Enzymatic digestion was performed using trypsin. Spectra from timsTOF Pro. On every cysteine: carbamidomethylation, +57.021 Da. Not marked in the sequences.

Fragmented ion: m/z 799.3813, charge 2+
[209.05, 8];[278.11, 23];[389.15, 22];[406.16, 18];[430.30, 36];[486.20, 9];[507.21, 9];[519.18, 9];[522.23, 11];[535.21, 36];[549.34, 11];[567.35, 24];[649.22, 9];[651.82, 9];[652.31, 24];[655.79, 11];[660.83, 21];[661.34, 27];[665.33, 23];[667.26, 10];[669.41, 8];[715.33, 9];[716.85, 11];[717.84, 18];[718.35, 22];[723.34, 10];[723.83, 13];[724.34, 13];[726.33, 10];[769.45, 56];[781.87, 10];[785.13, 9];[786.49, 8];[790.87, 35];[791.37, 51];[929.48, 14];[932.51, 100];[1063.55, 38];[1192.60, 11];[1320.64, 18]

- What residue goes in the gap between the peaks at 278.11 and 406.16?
  The peaks are 128.05 apart, matching glutamine (Q) with residue mass 128.06.

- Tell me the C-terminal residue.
  Residue: lysine (K).

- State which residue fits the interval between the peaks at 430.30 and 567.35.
  The residue matching the gap of 137.05 is histidine (H), residue mass 137.06.

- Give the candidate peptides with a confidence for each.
    YNQEMYTTHGLIK (0.99)

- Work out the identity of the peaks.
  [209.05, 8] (?);[278.11, 23] (b2);[389.15, 22] (?);[406.16, 18] (b3);[430.30, 36] (y4);[486.20, 9] (?);[507.21, 9] (a4);[519.18, 9] (?);[522.23, 11] (?);[535.21, 36] (b4);[549.34, 11] (?);[567.35, 24] (y5);[649.22, 9] (b5-NH3);[651.82, 9] (y11-H2O 2+);[652.31, 24] (y11-NH3 2+);[655.79, 11] (?);[660.83, 21] (y11 2+);[661.34, 27] (?);[665.33, 23] (?);[667.26, 10] (?);[669.41, 8] (?);[715.33, 9] (?);[716.85, 11] (?);[717.84, 18] (y12 2+);[718.35, 22] (y12 2+ M+1);[723.34, 10] (?);[723.83, 13] (?);[724.34, 13] (?);[726.33, 10] (b12 2+);[769.45, 56] (y7);[781.87, 10] (?);[785.13, 9] (?);[786.49, 8] (?);[790.87, 35] (precursor-NH3 2+);[791.37, 51] (precursor-NH3 2+ M+1);[929.48, 14] (?);[932.51, 100] (y8);[1063.55, 38] (y9);[1192.60, 11] (?);[1320.64, 18] (y11)

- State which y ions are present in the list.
  y4, y5, y7, y8, y9, y11 and y12.

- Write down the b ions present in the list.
  b2, b3, b4 and b12.

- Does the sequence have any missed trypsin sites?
  None were missed.

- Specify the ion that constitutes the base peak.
  m/z 932.51 represents y8, namely the last 8 residues (YTTHGLIK), charge 1+.